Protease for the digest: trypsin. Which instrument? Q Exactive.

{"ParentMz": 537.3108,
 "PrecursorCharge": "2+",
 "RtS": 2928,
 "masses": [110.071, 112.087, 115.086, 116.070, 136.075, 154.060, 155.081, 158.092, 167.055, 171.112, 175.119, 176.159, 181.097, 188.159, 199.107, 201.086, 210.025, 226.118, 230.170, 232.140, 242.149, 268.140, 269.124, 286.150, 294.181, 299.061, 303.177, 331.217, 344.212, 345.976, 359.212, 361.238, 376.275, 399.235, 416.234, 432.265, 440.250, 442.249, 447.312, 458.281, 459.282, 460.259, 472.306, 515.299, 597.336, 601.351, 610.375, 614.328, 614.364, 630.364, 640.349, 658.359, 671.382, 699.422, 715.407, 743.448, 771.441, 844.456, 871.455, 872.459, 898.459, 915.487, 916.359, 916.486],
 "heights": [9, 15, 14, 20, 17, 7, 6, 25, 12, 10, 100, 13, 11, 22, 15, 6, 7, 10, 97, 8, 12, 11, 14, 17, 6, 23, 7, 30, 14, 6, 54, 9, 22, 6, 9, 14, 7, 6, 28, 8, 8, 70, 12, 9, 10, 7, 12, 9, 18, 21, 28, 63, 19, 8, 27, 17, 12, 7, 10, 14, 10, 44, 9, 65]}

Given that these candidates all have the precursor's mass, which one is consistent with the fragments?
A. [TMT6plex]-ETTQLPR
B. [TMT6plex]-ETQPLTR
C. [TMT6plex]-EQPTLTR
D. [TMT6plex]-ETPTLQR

Which one? D, [TMT6plex]-ETPTLQR. The matched b and y ions number 5 for A, 5 for B, 4 for C and 8 for D.

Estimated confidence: fairly high
Annotated peaks: 112.087 imm(R-NH3), 158.092 y1-NH3+, 175.119 y1+, 230.170 whole tag, 286.150 y2-NH3+, 303.177 y2+, 331.217 a1+, 359.212 b1+, 399.235 y3-NH3+, 432.265 a2+, 440.250 internal-PTLQ, 442.249 b2-H2O+, 460.259 b2+, 597.336 y5-NH3+, 614.364 y5+, 630.364 a4+, 640.349 b4-H2O+, 658.359 b4+, 715.407 y6+, 743.448 a5+, 771.441 b5+